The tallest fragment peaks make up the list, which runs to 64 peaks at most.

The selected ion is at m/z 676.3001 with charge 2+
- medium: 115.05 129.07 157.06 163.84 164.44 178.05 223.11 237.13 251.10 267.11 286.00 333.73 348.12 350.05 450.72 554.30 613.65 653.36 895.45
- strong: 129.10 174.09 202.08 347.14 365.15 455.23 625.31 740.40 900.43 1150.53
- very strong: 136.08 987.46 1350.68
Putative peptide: NSYSC(cam)SVVHEGL, confident, 99%
Molecular formula: C56H86N16O21S | Monoisotopic mass: 1350.5874 Da | Mass error: -1.3 ppm | Cleavage: one end was not made by the enzyme
Peaks accounted for:
m/z 455.23: y4
m/z 554.30: y5
m/z 653.36: y6
m/z 740.40: y7
m/z 900.43: y8
m/z 450.72: y8²⁺
m/z 987.46: y9
m/z 1150.53: y10
m/z 202.08: b2
m/z 365.15: b3
m/z 347.14: b3-H2O
m/z 348.12: b3-NH3
m/z 174.09: a2
m/z 223.11: SY-CO internal
m/z 237.13: VH internal
m/z 251.10: SY internal
m/z 267.11: HE internal
m/z 136.08: Imm-Y

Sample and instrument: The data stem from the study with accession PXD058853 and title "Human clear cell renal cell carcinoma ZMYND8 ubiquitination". The sample derives from Homo sapiens. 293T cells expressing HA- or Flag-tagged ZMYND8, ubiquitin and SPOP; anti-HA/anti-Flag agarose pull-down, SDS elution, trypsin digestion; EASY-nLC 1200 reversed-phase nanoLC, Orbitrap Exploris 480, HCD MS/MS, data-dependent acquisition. Sample conditions: strain: HEK293T; material: cell lysate immunoprecipitate; genotype: overexpression of tagged ZMYND8, ubiquitin and SPOP. Cleavage enzyme: trypsin. Where isotope peaks gave a fragment's charge, it was converted to its singly charged m/z.